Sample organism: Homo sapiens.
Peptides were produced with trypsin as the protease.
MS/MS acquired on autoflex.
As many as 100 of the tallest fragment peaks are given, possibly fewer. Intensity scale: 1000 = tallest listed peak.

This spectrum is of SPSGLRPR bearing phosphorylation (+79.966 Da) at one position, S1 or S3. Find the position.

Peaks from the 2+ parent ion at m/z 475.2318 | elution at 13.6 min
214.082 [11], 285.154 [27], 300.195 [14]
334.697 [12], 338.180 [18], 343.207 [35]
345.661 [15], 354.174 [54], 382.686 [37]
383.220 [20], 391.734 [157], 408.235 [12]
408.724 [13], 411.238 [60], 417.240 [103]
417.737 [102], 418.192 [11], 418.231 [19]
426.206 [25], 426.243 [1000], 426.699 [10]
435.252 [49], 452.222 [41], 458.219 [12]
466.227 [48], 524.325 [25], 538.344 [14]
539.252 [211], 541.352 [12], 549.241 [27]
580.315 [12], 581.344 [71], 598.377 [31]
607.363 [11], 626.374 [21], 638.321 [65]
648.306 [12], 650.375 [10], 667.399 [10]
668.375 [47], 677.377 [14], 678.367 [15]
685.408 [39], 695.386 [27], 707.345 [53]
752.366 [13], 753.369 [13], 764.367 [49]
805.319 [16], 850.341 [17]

Modification at S1 explains y6++ at 343.207, y7++ at 391.734 and y6 at 685.408; modification at S3 does not. S1 carries the modification: S[+79.9663]PSGLRPR.

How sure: 0.99
Explained peaks: 334.70 y6-NH3++ | 343.21 y6++ | 383.22 y7-NH3++ | 391.73 y7++ | 426.24 p-H3PO4++ | 466.23 p-H2O++ | 524.33 y4-NH3 | 541.35 y4 | 580.32 b6-H3PO4 | 581.34 y5-NH3 | 598.38 y5 | 667.40 y6-H2O | 668.38 y6-NH3 | 677.38 b7-H3PO4 | 685.41 y6